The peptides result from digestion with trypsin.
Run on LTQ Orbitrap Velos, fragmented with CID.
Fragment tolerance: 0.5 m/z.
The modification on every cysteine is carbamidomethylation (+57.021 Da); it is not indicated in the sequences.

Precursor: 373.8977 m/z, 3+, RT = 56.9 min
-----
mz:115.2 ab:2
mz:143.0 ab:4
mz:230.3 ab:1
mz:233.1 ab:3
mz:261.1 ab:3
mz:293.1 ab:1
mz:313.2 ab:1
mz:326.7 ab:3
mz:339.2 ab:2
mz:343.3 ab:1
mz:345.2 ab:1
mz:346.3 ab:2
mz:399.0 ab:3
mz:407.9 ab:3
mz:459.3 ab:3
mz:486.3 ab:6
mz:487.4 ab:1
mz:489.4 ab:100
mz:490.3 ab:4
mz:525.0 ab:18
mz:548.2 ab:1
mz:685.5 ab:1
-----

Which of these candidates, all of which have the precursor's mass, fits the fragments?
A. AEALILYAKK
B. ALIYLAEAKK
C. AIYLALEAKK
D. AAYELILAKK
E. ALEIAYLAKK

D, that is, AAYELILAKK. Count of matched b and y ions: 3 for A, 3 for B, 3 for C, 11 for D and 5 for E.

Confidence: 99%
Peak labels:
115.2,a2
143.0,b2
326.7,y8³⁺
346.3,y3
399.0,y7-H2O²⁺
407.9,y7²⁺
459.3,y4
489.4,y8²⁺
525.0,y9²⁺
685.5,y6